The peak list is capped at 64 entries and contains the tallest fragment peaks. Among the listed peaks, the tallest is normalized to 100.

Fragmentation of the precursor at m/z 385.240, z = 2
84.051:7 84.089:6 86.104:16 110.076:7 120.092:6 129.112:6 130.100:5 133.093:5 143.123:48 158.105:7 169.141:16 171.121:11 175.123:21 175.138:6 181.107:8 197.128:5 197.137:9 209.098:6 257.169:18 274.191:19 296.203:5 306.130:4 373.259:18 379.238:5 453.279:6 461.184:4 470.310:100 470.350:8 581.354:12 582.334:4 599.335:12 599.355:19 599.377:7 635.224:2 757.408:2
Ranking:
1. GIEPVVR: 99%
Calculated mass: 768.4494 Da
Intensity explained: 40%
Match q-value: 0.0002
Taxon: Helicobacter pylori
Fragment matches:
- y4, 470.310
- y2, 274.191
- y5, 599.355
- y3, 373.259
- immonium R, 129.112
- y4-NH3, 453.279
- y5-NH3, 582.334

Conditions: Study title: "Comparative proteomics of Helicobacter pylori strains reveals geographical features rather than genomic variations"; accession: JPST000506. Proteolysis was carried out with trypsin.